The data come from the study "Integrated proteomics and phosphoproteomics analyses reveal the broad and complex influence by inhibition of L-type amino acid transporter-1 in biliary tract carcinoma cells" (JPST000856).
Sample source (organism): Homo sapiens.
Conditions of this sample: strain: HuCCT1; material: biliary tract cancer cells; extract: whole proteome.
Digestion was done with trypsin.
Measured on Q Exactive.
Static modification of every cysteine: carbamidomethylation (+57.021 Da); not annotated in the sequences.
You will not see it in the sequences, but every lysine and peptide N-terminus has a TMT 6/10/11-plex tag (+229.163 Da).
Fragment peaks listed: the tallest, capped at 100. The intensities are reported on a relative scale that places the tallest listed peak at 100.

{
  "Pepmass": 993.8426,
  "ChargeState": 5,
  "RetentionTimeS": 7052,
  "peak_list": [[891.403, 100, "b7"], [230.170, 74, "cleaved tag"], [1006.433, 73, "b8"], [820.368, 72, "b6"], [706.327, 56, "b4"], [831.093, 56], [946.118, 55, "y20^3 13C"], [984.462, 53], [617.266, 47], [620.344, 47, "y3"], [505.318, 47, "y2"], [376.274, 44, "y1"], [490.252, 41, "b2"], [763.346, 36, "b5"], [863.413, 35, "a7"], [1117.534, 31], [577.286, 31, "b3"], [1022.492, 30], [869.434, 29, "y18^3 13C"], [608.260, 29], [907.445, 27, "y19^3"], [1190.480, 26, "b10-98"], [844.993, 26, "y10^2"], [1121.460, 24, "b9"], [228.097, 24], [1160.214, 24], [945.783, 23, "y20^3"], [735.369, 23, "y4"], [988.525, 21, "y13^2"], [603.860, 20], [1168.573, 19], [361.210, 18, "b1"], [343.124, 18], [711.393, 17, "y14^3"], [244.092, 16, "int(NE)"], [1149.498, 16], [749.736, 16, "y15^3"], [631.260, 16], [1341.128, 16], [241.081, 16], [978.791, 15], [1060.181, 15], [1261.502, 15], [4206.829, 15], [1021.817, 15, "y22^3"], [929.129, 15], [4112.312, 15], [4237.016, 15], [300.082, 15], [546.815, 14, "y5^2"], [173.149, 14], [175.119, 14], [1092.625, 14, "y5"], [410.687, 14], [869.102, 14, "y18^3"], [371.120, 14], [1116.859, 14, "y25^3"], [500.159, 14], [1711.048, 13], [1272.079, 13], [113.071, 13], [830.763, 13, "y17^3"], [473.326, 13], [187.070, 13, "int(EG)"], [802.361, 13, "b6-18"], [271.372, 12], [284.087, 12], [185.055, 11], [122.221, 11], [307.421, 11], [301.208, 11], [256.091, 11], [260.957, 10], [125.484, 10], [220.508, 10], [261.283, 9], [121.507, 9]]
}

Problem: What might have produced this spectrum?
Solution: MESEGGADDS(+79.97)AEEGDLLDDDDNEDRGDDQLELIKDDEK [high]